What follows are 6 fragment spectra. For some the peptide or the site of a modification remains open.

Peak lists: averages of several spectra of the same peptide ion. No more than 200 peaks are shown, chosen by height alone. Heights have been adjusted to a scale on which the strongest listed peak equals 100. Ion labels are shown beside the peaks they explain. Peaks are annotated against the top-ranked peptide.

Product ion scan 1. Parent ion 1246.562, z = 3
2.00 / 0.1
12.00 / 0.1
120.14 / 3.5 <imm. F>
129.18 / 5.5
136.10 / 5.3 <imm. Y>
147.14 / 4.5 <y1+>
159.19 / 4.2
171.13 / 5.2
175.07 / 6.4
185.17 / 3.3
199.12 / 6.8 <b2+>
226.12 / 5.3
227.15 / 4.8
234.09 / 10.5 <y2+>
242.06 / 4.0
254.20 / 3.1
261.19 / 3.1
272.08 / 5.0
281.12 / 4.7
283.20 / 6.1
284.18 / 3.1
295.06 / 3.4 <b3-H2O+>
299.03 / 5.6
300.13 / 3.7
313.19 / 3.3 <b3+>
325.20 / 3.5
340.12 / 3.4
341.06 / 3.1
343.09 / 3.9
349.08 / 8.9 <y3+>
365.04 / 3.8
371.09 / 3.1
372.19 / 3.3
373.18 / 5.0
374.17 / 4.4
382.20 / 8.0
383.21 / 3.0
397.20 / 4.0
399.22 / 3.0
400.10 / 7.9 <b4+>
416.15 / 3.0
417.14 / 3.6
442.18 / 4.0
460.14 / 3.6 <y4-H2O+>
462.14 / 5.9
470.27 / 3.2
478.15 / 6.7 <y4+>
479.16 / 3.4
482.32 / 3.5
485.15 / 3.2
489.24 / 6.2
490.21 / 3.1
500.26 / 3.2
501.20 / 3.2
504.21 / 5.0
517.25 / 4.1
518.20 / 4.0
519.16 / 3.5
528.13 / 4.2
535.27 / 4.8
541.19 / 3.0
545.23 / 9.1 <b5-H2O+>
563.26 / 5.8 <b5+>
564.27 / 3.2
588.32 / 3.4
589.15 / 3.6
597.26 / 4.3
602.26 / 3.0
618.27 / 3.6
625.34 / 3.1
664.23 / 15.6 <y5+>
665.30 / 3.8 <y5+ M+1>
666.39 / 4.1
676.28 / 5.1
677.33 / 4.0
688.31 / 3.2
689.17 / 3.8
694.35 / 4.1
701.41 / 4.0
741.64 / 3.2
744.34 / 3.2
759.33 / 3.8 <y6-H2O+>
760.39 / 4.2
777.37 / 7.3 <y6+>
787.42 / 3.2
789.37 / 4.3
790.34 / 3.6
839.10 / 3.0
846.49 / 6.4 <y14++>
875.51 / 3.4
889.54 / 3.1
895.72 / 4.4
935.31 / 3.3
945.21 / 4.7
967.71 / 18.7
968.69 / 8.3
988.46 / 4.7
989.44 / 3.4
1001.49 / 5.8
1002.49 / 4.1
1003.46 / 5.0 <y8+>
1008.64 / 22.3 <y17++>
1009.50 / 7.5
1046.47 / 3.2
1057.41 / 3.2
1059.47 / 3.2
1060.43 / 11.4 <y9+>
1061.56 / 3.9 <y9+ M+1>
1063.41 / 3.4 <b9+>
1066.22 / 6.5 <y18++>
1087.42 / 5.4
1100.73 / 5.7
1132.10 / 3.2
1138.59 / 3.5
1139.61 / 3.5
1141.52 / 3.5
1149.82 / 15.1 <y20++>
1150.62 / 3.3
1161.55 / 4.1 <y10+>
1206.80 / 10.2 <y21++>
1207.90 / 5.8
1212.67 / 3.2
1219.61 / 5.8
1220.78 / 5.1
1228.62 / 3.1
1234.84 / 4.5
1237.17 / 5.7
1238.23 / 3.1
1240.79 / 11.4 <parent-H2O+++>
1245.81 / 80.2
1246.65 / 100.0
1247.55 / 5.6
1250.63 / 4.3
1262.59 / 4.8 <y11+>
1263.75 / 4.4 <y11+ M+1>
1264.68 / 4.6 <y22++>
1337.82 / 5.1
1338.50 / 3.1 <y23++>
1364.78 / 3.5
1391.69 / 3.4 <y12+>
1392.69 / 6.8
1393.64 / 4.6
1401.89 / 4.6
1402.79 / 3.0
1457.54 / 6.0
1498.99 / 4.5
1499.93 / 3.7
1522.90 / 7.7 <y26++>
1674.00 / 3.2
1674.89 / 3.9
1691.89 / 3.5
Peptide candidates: {"TPNSYMLQQFDNPAN(+0.98)PQVHYETTGPEIWEDSK": 0.40, "TPNSYMLQQFDN(+0.98)PANPQVHYETTGPEIWEDSK": 0.25, "TPNSYMLQQFDNPANPQ(+0.98)VHYETTGPEIWEDSK": 0.20, "TPNSYMLQQ(+0.98)FDNPANPQVHYETTGPEIWEDSK": 0.10}
The site of the modification is ambiguous.

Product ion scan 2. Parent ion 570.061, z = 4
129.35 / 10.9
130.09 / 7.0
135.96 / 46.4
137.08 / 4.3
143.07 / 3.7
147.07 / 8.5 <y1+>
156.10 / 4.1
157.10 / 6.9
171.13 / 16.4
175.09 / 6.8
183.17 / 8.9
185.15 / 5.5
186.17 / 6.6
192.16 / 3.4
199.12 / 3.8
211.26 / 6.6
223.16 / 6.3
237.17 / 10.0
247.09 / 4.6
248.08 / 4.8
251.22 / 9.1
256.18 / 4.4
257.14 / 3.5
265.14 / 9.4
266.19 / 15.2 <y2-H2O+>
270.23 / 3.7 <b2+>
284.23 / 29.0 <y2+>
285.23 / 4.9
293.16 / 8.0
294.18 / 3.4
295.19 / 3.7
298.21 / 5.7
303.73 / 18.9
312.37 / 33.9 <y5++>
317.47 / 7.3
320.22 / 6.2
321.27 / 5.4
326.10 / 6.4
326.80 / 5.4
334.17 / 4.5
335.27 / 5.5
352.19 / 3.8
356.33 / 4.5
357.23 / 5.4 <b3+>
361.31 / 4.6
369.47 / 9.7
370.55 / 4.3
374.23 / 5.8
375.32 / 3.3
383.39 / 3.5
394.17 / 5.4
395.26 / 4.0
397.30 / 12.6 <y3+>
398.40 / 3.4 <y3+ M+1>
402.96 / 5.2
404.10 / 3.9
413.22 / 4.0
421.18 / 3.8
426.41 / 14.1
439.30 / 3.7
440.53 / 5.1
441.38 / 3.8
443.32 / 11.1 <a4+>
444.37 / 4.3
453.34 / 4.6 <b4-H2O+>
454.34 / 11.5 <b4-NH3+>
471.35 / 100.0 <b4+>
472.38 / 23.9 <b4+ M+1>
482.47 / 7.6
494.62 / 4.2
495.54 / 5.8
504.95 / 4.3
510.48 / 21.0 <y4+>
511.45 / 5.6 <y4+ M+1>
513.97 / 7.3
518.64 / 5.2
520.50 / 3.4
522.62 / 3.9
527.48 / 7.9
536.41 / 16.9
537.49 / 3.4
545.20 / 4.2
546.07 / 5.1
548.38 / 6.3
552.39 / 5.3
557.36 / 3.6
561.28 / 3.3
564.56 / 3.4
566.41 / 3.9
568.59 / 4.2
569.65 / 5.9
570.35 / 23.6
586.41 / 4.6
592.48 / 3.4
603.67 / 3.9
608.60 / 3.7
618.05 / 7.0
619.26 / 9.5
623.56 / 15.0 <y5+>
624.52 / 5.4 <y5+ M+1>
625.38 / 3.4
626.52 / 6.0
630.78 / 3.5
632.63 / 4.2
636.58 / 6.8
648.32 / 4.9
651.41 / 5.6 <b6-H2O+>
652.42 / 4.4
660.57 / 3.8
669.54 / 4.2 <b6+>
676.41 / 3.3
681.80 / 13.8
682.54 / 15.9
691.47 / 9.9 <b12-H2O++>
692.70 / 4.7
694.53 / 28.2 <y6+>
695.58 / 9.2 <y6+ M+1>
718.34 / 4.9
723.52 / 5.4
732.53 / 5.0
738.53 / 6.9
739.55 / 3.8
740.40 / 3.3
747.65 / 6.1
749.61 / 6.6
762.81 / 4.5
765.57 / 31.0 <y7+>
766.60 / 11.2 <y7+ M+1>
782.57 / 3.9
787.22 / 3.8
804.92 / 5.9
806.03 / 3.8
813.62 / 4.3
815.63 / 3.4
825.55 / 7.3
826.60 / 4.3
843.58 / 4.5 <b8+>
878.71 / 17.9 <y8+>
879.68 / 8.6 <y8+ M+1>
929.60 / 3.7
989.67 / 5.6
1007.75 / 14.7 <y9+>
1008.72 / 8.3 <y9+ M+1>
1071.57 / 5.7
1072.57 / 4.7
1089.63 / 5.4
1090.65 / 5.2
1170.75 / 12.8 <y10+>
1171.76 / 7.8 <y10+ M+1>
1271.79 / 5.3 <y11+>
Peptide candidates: {"RLSNPTSSYTYELAAILIHK": 0.99}
Theoretical neutral mass: 2276.2165 Da
Explained intensity: 40%

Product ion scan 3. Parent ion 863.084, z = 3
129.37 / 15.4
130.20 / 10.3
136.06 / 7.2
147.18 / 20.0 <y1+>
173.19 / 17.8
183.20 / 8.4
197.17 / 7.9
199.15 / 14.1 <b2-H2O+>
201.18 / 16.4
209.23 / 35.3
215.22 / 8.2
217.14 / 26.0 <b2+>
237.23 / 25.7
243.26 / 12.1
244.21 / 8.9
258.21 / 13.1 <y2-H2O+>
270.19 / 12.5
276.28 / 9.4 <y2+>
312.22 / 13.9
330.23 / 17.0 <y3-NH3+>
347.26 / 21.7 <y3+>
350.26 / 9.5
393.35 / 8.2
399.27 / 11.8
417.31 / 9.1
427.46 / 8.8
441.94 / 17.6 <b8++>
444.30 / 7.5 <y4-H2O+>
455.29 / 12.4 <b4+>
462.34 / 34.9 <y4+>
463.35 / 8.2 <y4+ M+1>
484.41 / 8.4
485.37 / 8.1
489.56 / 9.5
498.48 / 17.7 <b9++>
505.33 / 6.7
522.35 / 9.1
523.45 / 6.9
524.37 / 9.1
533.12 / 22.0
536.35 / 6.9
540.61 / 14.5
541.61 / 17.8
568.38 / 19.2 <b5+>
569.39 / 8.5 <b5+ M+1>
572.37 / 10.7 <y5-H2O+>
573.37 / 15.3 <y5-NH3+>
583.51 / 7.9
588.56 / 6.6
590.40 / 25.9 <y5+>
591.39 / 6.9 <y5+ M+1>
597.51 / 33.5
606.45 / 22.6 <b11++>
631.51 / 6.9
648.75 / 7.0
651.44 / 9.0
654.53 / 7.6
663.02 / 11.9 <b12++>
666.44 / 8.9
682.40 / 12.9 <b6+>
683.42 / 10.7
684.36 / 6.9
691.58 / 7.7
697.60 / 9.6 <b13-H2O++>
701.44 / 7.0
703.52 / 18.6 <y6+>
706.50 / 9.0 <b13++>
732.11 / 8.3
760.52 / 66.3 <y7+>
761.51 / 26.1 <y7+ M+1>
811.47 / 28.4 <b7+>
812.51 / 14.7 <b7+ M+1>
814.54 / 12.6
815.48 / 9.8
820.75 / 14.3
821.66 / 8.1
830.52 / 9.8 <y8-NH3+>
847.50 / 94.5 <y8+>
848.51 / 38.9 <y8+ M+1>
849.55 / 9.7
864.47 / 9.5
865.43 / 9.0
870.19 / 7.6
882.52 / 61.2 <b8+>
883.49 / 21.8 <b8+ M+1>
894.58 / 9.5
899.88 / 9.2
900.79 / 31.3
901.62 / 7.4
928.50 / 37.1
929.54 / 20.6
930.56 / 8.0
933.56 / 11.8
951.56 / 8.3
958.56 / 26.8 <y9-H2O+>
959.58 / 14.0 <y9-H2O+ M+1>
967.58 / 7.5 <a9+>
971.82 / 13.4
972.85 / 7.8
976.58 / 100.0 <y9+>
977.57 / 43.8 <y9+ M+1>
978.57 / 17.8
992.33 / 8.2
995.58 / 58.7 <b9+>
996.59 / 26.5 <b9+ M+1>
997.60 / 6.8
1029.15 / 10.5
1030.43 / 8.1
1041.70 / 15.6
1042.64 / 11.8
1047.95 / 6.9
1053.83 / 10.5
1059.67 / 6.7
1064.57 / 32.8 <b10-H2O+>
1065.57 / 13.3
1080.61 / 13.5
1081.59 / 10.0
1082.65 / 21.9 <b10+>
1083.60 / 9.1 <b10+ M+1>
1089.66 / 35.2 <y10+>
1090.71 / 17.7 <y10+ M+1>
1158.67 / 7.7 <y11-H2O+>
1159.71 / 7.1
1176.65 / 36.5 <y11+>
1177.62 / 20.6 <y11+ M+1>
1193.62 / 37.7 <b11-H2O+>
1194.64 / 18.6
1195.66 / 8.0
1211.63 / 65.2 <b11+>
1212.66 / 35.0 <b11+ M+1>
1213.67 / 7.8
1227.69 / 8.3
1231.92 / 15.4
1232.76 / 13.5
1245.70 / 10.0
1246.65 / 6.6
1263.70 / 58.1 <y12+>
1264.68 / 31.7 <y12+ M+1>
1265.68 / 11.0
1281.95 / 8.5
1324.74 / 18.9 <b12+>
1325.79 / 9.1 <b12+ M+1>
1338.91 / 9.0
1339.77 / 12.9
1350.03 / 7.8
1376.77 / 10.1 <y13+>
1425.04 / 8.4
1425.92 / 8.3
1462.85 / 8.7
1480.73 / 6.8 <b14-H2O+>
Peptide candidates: {"TDTHLNEALSEISSLESGLQDAEK": 0.99}
Theoretical neutral mass: 2586.2297 Da
Explained intensity: 59%

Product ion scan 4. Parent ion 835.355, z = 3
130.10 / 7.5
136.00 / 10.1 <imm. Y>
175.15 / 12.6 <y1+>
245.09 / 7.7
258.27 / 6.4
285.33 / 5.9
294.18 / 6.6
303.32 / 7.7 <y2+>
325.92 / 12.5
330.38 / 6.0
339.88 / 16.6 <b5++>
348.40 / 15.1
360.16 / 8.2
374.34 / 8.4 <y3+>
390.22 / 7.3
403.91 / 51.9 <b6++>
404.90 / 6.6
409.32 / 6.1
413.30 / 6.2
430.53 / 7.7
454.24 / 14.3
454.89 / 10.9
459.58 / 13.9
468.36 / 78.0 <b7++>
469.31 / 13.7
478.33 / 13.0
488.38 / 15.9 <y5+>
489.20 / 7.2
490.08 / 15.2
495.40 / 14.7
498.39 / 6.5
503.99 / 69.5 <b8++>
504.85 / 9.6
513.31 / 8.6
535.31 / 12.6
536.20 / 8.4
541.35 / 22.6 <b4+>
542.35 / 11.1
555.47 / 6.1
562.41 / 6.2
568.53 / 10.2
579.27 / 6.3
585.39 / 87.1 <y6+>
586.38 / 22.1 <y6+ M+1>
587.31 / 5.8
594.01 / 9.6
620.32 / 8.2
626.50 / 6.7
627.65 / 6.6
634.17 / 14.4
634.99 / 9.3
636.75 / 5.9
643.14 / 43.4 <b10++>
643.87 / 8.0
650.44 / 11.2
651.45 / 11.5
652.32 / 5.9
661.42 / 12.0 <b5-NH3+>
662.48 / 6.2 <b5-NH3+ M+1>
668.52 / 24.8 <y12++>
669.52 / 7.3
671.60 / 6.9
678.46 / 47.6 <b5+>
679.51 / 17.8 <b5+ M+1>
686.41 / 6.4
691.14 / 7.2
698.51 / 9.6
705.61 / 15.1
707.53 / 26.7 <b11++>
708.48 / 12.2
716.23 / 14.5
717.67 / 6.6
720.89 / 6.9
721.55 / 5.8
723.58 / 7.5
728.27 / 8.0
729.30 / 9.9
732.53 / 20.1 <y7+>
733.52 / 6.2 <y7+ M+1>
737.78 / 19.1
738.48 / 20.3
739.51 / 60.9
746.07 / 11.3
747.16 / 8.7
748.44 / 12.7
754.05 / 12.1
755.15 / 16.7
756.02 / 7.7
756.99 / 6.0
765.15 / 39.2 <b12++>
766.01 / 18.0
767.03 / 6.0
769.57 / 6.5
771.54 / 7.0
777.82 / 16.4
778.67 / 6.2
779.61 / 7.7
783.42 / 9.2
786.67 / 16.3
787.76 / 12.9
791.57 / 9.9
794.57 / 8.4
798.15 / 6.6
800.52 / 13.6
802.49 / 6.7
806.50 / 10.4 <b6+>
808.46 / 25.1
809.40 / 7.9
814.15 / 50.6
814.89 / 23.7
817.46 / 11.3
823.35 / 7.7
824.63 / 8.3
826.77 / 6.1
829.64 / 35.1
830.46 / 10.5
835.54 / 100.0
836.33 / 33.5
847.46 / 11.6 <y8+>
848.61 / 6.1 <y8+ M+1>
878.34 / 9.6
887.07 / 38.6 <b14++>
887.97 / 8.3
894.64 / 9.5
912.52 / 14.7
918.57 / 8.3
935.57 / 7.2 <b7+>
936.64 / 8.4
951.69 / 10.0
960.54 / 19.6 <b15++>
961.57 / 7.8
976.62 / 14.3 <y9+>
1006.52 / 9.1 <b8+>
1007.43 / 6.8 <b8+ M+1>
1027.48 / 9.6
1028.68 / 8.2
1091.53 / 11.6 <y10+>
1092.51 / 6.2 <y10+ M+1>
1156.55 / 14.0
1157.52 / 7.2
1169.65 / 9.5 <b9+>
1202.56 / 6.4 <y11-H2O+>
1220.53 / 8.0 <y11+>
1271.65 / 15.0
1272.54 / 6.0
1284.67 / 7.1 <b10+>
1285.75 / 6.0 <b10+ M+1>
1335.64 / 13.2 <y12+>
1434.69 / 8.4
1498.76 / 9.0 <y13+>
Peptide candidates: {"RQQQHQEAYDEDEDM(+15.99)PGGAQR": 0.99}
Theoretical neutral mass: 2503.0418 Da
Explained intensity: 39%

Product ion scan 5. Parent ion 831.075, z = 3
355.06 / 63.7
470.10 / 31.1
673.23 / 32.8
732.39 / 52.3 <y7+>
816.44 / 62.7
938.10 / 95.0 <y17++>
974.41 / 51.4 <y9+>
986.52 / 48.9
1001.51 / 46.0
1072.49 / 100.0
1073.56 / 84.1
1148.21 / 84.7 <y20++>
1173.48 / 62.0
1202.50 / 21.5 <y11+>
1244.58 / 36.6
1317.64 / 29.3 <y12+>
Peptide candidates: {"VPAWYVTLEDDLDKNLGSANDR": 0.90}
Theoretical neutral mass: 2490.2027 Da
Explained intensity: 37%

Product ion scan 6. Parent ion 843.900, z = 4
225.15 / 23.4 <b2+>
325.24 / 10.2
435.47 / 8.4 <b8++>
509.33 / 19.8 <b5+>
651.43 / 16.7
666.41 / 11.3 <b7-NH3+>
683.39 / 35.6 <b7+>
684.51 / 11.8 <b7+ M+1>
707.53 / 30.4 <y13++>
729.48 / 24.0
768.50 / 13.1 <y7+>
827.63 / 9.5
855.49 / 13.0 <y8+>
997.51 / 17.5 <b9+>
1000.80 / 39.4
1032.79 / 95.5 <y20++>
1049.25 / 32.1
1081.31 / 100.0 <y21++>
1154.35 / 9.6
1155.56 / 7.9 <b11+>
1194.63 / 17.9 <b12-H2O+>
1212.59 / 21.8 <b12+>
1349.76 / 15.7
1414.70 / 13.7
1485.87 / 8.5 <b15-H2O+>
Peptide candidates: {"SHVNASSWQASGPPPSQAVAPVQM(+15.99)SSNAPSHSR": 0.90}
Theoretical neutral mass: 3371.5701 Da
Explained intensity: 72%

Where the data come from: Species: Zea mays. Fragmented using HCD. Fragments were measured at unit resolution, so match them within 0.5 m/z.